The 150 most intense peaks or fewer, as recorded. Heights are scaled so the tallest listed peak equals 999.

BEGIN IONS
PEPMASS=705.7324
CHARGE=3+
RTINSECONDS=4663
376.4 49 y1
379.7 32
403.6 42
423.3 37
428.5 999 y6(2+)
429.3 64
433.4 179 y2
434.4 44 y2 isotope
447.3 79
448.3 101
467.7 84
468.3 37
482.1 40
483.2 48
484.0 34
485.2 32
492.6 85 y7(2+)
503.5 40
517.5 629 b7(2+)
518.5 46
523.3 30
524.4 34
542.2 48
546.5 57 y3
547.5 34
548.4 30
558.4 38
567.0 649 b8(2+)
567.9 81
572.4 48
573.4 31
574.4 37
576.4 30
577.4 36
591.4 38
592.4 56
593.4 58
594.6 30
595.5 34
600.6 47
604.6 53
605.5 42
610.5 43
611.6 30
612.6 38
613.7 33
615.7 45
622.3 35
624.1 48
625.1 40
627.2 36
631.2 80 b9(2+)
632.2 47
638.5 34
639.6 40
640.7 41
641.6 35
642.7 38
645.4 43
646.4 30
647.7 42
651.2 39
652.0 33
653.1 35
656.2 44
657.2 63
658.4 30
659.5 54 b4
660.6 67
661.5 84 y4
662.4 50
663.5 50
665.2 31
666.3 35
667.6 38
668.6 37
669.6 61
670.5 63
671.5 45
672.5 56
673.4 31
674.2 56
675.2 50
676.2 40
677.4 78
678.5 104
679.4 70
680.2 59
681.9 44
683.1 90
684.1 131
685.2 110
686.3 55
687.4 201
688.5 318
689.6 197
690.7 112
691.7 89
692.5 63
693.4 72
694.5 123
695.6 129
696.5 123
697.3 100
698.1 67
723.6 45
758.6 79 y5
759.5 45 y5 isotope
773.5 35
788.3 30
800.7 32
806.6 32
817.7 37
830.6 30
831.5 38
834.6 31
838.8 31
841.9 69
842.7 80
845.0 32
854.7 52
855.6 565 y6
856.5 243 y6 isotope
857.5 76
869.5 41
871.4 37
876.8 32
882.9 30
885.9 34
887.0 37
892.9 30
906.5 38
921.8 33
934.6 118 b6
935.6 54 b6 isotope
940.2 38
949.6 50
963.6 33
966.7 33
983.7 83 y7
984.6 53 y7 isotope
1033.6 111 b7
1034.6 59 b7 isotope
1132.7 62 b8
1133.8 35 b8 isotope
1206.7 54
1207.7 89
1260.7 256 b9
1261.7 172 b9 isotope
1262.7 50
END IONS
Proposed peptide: (+229.16)-SNLDFQVVQPPDIGK(+229.16)
P(correct): 0.99
Molecular formula: C90[13C]8H157N21[15N]2O28; Mass error: -1.1 ppm; Matched intensity: 41%; Bond coverage: 10 of 14; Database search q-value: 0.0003; Measured neutral mass: 2114.175 Da

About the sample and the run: This one is from Synechococcus elongatus PCC 7942 = FACHB-805. Sample conditions: strain: PCC 7942; time: dawn; extract: insoluble pellet fraction. Protease for the digest: trypsin. The instrument was Orbitrap Fusion Lumos, and the fragmentation method was CID. Low-resolution MS/MS; allow 0.5 m/z on fragment masses.